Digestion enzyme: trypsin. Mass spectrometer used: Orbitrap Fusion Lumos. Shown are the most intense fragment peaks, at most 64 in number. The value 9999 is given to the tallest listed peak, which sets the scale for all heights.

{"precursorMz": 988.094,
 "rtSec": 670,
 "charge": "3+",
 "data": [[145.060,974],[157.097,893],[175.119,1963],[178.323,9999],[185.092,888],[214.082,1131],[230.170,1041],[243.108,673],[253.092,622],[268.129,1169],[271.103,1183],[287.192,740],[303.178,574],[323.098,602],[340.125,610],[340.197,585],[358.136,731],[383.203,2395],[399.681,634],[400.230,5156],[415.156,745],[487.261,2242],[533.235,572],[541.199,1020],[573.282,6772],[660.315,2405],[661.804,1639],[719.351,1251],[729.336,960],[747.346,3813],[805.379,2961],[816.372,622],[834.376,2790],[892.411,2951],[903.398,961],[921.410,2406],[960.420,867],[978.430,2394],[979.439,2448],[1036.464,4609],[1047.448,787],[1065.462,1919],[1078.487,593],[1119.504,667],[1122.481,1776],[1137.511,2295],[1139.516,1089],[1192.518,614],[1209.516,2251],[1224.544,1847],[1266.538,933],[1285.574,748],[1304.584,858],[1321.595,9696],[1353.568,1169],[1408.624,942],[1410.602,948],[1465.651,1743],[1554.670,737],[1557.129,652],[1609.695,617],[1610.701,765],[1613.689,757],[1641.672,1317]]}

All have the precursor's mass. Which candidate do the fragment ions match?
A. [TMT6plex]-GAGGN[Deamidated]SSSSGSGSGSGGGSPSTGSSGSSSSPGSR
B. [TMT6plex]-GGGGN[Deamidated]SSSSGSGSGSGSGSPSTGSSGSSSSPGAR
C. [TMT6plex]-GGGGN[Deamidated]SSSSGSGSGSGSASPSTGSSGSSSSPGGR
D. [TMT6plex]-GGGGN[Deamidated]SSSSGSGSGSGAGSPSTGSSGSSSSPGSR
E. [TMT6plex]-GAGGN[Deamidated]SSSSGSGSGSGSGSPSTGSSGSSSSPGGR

Final answer: B, [TMT6plex]-GGGGN[Deamidated]SSSSGSGSGSGSGSPSTGSSGSSSSPGAR. The matched b and y ions number 2 for A, 28 for B, 16 for C, 15 for D and 2 for E.

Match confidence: highly likely
Interpreted peaks: 175.119 -> y1; 303.178 -> y3; 400.230 -> y4; 487.261 -> y5; 805.379 -> y9; 892.411 -> y10; 979.439 -> y11; 1036.464 -> y12; 1137.511 -> y13; 1224.544 -> y14; 1321.595 -> y15; 1408.624 -> y16; 1465.651 -> y17; 1609.695 -> y19; 287.192 -> b1; 573.282 -> b5; 660.315 -> b6; 747.346 -> b7; 834.376 -> b8; 921.410 -> b9; 978.430 -> b10; 1065.462 -> b11; 1122.481 -> b12; 1209.516 -> b13; 1266.538 -> b14; 1353.568 -> b15; 1410.602 -> b16; 1641.672 -> b19; 383.203 -> y4-NH3; 1119.504 -> y13-H2O; 729.336 -> b7-H2O; 816.372 -> b8-H2O; 903.398 -> b9-H2O; 960.420 -> b10-H2O; 1047.448 -> b11-H2O; 719.351 -> a7; 1613.689 -> a19; 145.060 -> int. SG; 157.097 -> int. SP-CO; 185.092 -> int. SP; 230.170 -> tag ion; 1610.701 -> y19 isotope